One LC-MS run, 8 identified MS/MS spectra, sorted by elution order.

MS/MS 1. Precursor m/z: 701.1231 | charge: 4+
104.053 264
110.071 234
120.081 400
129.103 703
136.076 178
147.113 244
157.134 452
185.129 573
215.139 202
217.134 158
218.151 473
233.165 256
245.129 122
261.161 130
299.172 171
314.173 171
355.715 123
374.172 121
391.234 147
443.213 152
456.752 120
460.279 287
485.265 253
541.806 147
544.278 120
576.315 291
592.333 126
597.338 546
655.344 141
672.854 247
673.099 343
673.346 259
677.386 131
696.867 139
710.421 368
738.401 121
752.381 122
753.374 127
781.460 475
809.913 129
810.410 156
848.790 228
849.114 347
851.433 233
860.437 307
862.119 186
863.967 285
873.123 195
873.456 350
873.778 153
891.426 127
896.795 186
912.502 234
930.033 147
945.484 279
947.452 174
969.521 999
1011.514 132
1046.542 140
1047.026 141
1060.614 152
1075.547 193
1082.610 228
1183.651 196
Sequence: IAEEFKNDKPFEGLTIGMALHLEAK
Chance of being right: 0.99
Elemental formula: C127H201N31O38S
Monoisotopic mass: 2800.4470 Da
Bonds covered: 18 of 24
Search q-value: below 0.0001
Precursor neutral mass: 2800.463 Da
Explained peaks:
| m/z | ion |
|---|---|
| 147.113 | y(1) |
| 218.151 | y(2) |
| 460.279 | y(4) |
| 597.338 | y(5) |
| 299.172 | y(5)²⁺ |
| 710.421 | y(6) |
| 355.715 | y(6)²⁺ |
| 781.460 | y(7) |
| 391.234 | y(7)²⁺ |
| 261.161 | y(7)³⁺ |
| 912.502 | y(8) |
| 456.752 | y(8)²⁺ |
| 969.521 | y(9) |
| 485.265 | y(9)²⁺ |
| 1082.610 | y(10) |
| 541.806 | y(10)²⁺ |
| 1183.651 | y(11) |
| 592.333 | y(11)²⁺ |
| 677.386 | y(13)²⁺ |
| 863.967 | y(16)²⁺ |
| 576.315 | y(16)³⁺ |
| 873.123 | y(23)³⁺ |
| 896.795 | y(24)³⁺ |
| 672.854 | y(24)⁴⁺ |
| 185.129 | b(2) |
| 314.173 | b(3) |
| 443.213 | b(4) |
| 947.452 | b(8) |
| 1075.547 | b(9) |
| 753.374 | b(13)²⁺ |
| 809.913 | b(14)²⁺ |
| 860.437 | b(15)²⁺ |
| 945.484 | b(17)²⁺ |
| 862.119 | b(23)³⁺ |
| 129.103 | y(1)-H2O |
| 851.433 | b(15)-H2O²⁺ |
| 157.134 | a(2) |
| 696.867 | precursor-NH3⁴⁺ |
| 215.139 | LT internal |
| 217.134 | PF-CO internal |
| 245.129 | PF internal |
| 374.172 | PFE internal |
| 544.278 | PFEGL internal |
| 104.053 | imm. M |
| 110.071 | imm. H |
| 120.081 | imm. F |
| 673.099 | y(24)⁴⁺ 13C |
| 673.346 | y(24)⁴⁺ 13C2 |
| 810.410 | b(14)²⁺ 13C |
| 873.456 | y(23)³⁺ 13C |

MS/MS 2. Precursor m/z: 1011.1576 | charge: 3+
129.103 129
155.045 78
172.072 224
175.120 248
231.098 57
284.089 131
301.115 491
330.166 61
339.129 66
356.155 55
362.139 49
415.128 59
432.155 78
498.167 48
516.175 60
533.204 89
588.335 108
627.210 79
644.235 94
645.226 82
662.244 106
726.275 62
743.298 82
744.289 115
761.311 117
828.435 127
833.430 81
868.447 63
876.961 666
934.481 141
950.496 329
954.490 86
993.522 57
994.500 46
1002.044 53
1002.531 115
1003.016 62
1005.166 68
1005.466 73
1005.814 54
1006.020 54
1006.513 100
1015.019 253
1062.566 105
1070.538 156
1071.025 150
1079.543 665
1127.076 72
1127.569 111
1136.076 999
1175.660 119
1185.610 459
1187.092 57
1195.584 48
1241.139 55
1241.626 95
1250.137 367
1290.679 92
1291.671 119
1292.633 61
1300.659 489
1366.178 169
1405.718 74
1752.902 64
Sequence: GNEMTEVIEEFPHLDDIKTGNKLMDR
Chance of being right: 0.99
Elemental formula: C129H207N35O45S2
Monoisotopic mass: 3030.4427 Da
Bonds covered: 18 of 25
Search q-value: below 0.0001
Precursor neutral mass: 3030.451 Da
Explained peaks:
| m/z | ion |
|---|---|
| 175.120 | y(1) |
| 833.430 | y(7) |
| 934.481 | y(8) |
| 1062.566 | y(9) |
| 1175.660 | y(10) |
| 588.335 | y(10)²⁺ |
| 1290.679 | y(11) |
| 1405.718 | y(12) |
| 828.435 | y(14)²⁺ |
| 1752.902 | y(15) |
| 876.961 | y(15)²⁺ |
| 950.496 | y(16)²⁺ |
| 1015.019 | y(17)²⁺ |
| 1079.543 | y(18)²⁺ |
| 1136.076 | y(19)²⁺ |
| 1185.610 | y(20)²⁺ |
| 1250.137 | y(21)²⁺ |
| 1300.659 | y(22)²⁺ |
| 1366.178 | y(23)²⁺ |
| 172.072 | b(2) |
| 301.115 | b(3) |
| 432.155 | b(4) |
| 533.204 | b(5) |
| 662.244 | b(6) |
| 761.311 | b(7) |
| 868.447 | y(15)-NH3²⁺ |
| 1006.020 | y(17)-H2O²⁺ |
| 1006.513 | y(17)-NH3²⁺ |
| 1070.538 | y(18)-H2O²⁺ |
| 1071.025 | y(18)-NH3²⁺ |
| 1127.076 | y(19)-H2O²⁺ |
| 1127.569 | y(19)-NH3²⁺ |
| 1241.139 | y(21)-H2O²⁺ |
| 1241.626 | y(21)-NH3²⁺ |
| 1291.671 | y(22)-H2O²⁺ |
| 155.045 | b(2)-NH3 |
| 284.089 | b(3)-NH3 |
| 415.128 | b(4)-NH3 |
| 516.175 | b(5)-NH3 |
| 644.235 | b(6)-H2O |
| 645.226 | b(6)-NH3 |
| 743.298 | b(7)-H2O |
| 744.289 | b(7)-NH3 |
| 1005.166 | precursor-H2O³⁺ |
| 231.098 | TE internal |
| 330.166 | TEV internal |
| 362.139 | EMT internal |

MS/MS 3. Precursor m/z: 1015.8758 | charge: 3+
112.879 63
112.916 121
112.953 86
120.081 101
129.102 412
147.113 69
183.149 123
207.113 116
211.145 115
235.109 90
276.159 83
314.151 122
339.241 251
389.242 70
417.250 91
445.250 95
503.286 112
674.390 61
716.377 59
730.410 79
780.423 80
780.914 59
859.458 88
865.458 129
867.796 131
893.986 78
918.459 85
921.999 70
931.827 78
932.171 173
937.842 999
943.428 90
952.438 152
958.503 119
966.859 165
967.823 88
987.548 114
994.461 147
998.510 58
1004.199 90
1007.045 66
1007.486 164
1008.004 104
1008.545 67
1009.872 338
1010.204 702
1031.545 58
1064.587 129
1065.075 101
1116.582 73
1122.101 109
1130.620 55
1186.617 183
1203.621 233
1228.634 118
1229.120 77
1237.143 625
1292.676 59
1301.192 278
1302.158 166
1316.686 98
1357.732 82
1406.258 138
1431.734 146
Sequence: FSPLKTEDLVENLKDISEKENLNLEK
Chance of being right: 0.99
Elemental formula: C134H221N33O47
Monoisotopic mass: 3044.5918 Da
Bonds covered: 23 of 25
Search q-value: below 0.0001
Precursor neutral mass: 3044.606 Da
Explained peaks:
| m/z | ion |
|---|---|
| 147.113 | y(1) |
| 276.159 | y(2) |
| 389.242 | y(3) |
| 503.286 | y(4) |
| 730.410 | y(6) |
| 859.458 | y(7) |
| 987.548 | y(8) |
| 1116.582 | y(9) |
| 1203.621 | y(10) |
| 1431.734 | y(12) |
| 716.377 | y(12)²⁺ |
| 780.423 | y(13)²⁺ |
| 893.986 | y(15)²⁺ |
| 958.503 | y(16)²⁺ |
| 1064.587 | y(18)²⁺ |
| 1122.101 | y(19)²⁺ |
| 1186.617 | y(20)²⁺ |
| 1237.143 | y(21)²⁺ |
| 1301.192 | y(22)²⁺ |
| 1357.732 | y(23)²⁺ |
| 1406.258 | y(24)²⁺ |
| 937.842 | y(24)³⁺ |
| 966.859 | y(25)³⁺ |
| 235.109 | b(2) |
| 445.250 | b(4) |
| 674.390 | b(6) |
| 918.459 | b(8) |
| 1031.545 | b(9) |
| 1130.620 | b(10) |
| 865.458 | b(15)²⁺ |
| 921.999 | b(16)²⁺ |
| 129.102 | y(1)-H2O |
| 1228.634 | y(21)-NH3²⁺ |
| 1292.676 | y(22)-NH3²⁺ |
| 314.151 | b(3)-H2O |
| 207.113 | a(2) |
| 417.250 | a(4) |
| 1009.872 | precursor-H2O³⁺ |
| 1010.204 | precursor-NH3³⁺ |
| 183.149 | PL-CO internal |
| 211.145 | PL internal |
| 339.241 | PLK internal |
| 120.081 | imm. F |

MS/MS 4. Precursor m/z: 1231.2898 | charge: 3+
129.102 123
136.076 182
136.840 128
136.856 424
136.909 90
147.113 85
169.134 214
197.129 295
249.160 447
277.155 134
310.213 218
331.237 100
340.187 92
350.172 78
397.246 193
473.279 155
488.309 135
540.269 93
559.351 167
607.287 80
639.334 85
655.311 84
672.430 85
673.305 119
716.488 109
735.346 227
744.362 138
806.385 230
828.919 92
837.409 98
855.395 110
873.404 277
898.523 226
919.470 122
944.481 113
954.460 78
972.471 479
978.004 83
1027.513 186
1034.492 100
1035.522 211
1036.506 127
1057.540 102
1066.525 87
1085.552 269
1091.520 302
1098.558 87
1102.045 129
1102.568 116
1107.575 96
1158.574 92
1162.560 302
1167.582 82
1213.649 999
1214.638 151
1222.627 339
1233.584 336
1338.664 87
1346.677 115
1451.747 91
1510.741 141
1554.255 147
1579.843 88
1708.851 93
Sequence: YIPVISPIGVDHQGNDLNLNADIAAGDIAGAM(ox)NAQK
Chance of being right: 0.90
Elemental formula: C159H255N45O54S
Monoisotopic mass: 3690.8312 Da
Bonds covered: 12 of 35
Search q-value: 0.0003
Precursor neutral mass: 3690.848 Da
Explained peaks:
| m/z | ion |
|---|---|
| 147.113 | y(1) |
| 607.287 | y(5) |
| 735.346 | y(7) |
| 806.385 | y(8) |
| 919.470 | y(9) |
| 1034.492 | y(10) |
| 1091.520 | y(11) |
| 1162.560 | y(12) |
| 1233.584 | y(13) |
| 1346.677 | y(14) |
| 277.155 | b(2) |
| 473.279 | b(4) |
| 129.102 | y(1)-H2O |
| 1027.513 | y(11)-CH4SO |
| 1098.558 | y(12)-CH4SO |
| 1107.575 | b(21)-NH3²⁺ |
| 249.160 | a(2) |
| 310.213 | IPV internal |
| 397.246 | PVIS internal |
| 136.076 | imm. Y |

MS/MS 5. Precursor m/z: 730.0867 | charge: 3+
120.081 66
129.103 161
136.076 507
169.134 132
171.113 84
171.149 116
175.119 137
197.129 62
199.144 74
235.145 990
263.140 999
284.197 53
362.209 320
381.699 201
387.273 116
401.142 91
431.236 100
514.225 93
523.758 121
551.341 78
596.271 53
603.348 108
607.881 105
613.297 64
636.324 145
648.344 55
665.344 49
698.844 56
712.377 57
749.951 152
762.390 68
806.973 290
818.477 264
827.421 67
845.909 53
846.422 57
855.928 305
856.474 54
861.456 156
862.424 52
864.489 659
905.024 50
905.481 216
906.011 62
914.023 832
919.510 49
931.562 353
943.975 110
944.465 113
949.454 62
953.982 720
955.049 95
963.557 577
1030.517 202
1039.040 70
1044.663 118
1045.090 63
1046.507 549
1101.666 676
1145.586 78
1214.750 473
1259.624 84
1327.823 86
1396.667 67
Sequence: VYVVDNGNILGIISKTDIVR
Chance of being right: 0.99
Elemental formula: C98H166N26O30
Monoisotopic mass: 2187.2263 Da
Bonds covered: 14 of 19
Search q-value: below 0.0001
Precursor neutral mass: 2187.238 Da
Explained peaks:
| m/z | ion |
|---|---|
| 175.119 | y(1) |
| 387.273 | y(3) |
| 603.348 | y(5) |
| 818.477 | y(7) |
| 931.562 | y(8) |
| 1101.666 | y(10) |
| 551.341 | y(10)²⁺ |
| 1214.750 | y(11) |
| 607.881 | y(11)²⁺ |
| 1327.823 | y(12) |
| 749.951 | y(14)²⁺ |
| 806.973 | y(15)²⁺ |
| 864.489 | y(16)²⁺ |
| 914.023 | y(17)²⁺ |
| 963.557 | y(18)²⁺ |
| 1045.090 | y(19)²⁺ |
| 263.140 | b(2) |
| 362.209 | b(3) |
| 905.024 | y(17)-H2O²⁺ |
| 955.049 | y(18)-NH3²⁺ |
| 235.145 | a(2) |
| 171.113 | LG internal |
| 171.149 | VV-CO internal |
| 199.144 | VV internal |
| 284.197 | ILG internal |
| 401.142 | DNGN internal |
| 136.076 | imm. Y |

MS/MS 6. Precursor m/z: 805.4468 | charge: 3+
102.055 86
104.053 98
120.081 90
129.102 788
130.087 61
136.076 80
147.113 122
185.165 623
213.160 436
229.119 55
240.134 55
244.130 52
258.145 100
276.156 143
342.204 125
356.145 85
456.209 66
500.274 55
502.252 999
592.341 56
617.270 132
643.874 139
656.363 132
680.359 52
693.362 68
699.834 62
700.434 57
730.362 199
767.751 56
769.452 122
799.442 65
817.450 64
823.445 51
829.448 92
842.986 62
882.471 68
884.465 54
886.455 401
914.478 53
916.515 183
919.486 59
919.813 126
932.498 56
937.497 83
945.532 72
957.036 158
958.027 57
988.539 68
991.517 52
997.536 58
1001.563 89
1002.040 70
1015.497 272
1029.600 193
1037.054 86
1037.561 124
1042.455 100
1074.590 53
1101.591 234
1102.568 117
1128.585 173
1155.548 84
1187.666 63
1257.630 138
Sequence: IVEAKDIFLKELEGVIDPEEK
Chance of being right: 0.99
Elemental formula: C110H180N24O36
Monoisotopic mass: 2413.2992 Da
Bonds covered: 16 of 20
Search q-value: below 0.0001
Precursor neutral mass: 2413.319 Da
Explained peaks:
| m/z | ion |
|---|---|
| 147.113 | y(1) |
| 276.156 | y(2) |
| 502.252 | y(4) |
| 730.362 | y(6) |
| 886.455 | y(8) |
| 1015.497 | y(9) |
| 1128.585 | y(10) |
| 1257.630 | y(11) |
| 693.362 | y(12)²⁺ |
| 823.445 | y(14)²⁺ |
| 937.497 | y(16)²⁺ |
| 1037.054 | y(18)²⁺ |
| 1101.591 | y(19)²⁺ |
| 767.751 | y(20)³⁺ |
| 213.160 | b(2) |
| 342.204 | b(3) |
| 656.363 | b(6) |
| 769.452 | b(7) |
| 916.515 | b(8) |
| 1029.600 | b(9) |
| 643.874 | b(11)²⁺ |
| 842.986 | b(15)²⁺ |
| 957.036 | b(17)²⁺ |
| 129.102 | y(1)-H2O |
| 130.087 | y(1)-NH3 |
| 258.145 | y(2)-H2O |
| 185.165 | a(2) |
| 799.442 | precursor-H2O³⁺ |
| 229.119 | VE internal |
| 244.130 | KD internal |
| 356.145 | PEE internal |
| 500.274 | KELE internal |
| 102.055 | imm. E |
| 120.081 | imm. F |
| 1037.561 | y(18)²⁺ 13C |

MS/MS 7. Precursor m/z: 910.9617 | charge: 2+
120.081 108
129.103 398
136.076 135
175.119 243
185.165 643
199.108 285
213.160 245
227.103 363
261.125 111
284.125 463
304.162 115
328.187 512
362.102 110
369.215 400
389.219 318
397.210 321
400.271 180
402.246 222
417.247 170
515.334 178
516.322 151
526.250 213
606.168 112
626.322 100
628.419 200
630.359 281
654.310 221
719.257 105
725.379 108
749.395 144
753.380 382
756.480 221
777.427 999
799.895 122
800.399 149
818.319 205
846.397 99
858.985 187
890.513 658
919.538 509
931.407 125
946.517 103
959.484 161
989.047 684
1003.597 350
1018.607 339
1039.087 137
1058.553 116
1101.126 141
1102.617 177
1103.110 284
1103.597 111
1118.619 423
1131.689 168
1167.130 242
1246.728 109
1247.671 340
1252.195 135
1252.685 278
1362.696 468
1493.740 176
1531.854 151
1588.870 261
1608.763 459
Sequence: VIDMDEDLIFNVIER
Chance of being right: 0.99
Elemental formula: C80H129N19O27S
Monoisotopic mass: 1819.9026 Da
Bonds covered: 13 of 14
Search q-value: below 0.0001
Precursor neutral mass: 1819.909 Da
Explained peaks:
| m/z | ion |
|---|---|
| 175.119 | y(1) |
| 304.162 | y(2) |
| 417.247 | y(3) |
| 516.322 | y(4) |
| 630.359 | y(5) |
| 777.427 | y(6) |
| 890.513 | y(7) |
| 1003.597 | y(8) |
| 1118.619 | y(9) |
| 1247.671 | y(10) |
| 1362.696 | y(11) |
| 1493.740 | y(12) |
| 1608.763 | y(13) |
| 213.160 | b(2) |
| 328.187 | b(3) |
| 818.319 | b(7) |
| 931.407 | b(8) |
| 185.165 | a(2) |
| 362.102 | DMD internal |
| 120.081 | imm. F |

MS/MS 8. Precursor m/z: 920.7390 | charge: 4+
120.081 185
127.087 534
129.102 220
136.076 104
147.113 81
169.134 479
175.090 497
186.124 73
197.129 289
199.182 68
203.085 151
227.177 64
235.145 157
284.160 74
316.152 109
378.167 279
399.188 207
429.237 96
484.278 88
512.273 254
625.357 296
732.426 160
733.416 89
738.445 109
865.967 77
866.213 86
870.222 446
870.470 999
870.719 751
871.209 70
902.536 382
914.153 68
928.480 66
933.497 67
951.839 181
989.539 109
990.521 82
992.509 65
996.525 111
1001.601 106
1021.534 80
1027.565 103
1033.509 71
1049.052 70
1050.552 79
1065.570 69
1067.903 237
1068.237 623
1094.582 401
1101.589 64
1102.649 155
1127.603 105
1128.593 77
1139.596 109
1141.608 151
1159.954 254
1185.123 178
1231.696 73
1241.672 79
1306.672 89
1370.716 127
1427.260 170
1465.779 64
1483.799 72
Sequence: AMPVSDLIIEEISGKIQNEFSFETVGISKELQK
Chance of being right: 0.99
Elemental formula: C164H267N39O54S
Monoisotopic mass: 3678.9066 Da
Bonds covered: 20 of 32
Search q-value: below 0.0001
Precursor neutral mass: 3678.927 Da
Explained peaks:
| m/z | ion |
|---|---|
| 147.113 | y(1) |
| 732.426 | y(6) |
| 902.536 | y(8) |
| 1001.601 | y(9) |
| 1102.649 | y(10) |
| 1231.696 | y(11) |
| 1465.779 | y(13) |
| 928.480 | y(16)²⁺ |
| 992.509 | y(17)²⁺ |
| 1049.052 | y(18)²⁺ |
| 1141.608 | y(20)²⁺ |
| 1185.123 | y(21)²⁺ |
| 1241.672 | y(22)²⁺ |
| 1370.716 | y(24)²⁺ |
| 914.153 | y(24)³⁺ |
| 1427.260 | y(25)²⁺ |
| 951.839 | y(25)³⁺ |
| 1483.799 | y(26)²⁺ |
| 989.539 | y(26)³⁺ |
| 1065.570 | y(28)³⁺ |
| 1094.582 | y(29)³⁺ |
| 1127.603 | y(30)³⁺ |
| 1159.954 | y(31)³⁺ |
| 870.222 | y(31)⁴⁺ |
| 203.085 | b(2) |
| 129.102 | y(1)-H2O |
| 175.090 | a(2) |
| 284.160 | PVS internal |
| 316.152 | SDL internal |
| 378.167 | FET internal |
| 399.188 | PVSD internal |
| 429.237 | SDLI internal |
| 512.273 | PVSDL internal |
| 625.357 | PVSDLI internal |
| 120.081 | imm. F |
| 870.470 | y(31)⁴⁺ 13C |
| 870.719 | y(31)⁴⁺ 13C2 |

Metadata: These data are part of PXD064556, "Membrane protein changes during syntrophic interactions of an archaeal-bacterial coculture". Organisms in this study: Nitratidesulfovibrio vulgaris str. Hildenborough and Methanococcus maripaludis S2. Conditions of this sample: treatment: monoculture; material: whole cells; medium: CCMA medium, anaerobic, 37 °C; time: stationary phase. Proteins were cut into peptides with trypsin. For these measurements the instrument was Orbitrap Exploris 480 and fragmentation was done by HCD.